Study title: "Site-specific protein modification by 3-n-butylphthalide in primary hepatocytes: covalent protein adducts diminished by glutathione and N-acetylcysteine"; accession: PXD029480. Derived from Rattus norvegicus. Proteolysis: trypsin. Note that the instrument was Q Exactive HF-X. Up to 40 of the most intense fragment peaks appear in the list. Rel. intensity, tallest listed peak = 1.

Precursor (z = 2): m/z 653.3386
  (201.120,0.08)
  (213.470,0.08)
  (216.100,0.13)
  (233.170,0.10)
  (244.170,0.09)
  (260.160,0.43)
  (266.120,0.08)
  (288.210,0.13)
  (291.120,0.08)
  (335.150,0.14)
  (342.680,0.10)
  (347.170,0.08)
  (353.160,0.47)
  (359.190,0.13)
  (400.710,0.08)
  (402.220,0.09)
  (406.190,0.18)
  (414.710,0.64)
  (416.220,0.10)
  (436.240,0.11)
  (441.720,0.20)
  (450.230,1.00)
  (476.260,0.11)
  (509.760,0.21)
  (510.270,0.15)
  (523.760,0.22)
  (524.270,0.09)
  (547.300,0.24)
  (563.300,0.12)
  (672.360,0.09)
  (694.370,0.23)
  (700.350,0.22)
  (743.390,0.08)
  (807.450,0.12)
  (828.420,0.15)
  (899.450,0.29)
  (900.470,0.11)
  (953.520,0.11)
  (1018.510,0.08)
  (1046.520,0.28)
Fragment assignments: b8 2+ (450.230) | b7 2+ (414.710) | b3 (353.160) | y2 (260.160) | b8 (899.450) | b9 (1046.520) | internal PLHQA (547.300) | internal PLHQAF (694.370) | b6 (700.350) | b9 2+ (523.760) | b8-NH3 2+ (441.720) | b7-NH3 2+ (406.190) | b7 (828.420) | b3-H2O (335.150) | b2 (216.100) | b5 (563.300) | y8 (953.520) | internal PLHQ (476.260) | a6 (672.360) | internal QAF (347.170) | y6 (743.390)
First choice: TNHPLHQAFLQ, high, 99%
Modifications: none
Formula: C59H88N18O16
Calculated mass: 1304.6626 Da
Intensity explained: 73%
Backbone bonds with an ion: 7 of 10
Measured neutral mass: 1304.663 Da
Specificity: one end was not made by the enzyme
Order taken from the database: T1-N2, P4-L5, L10-Q11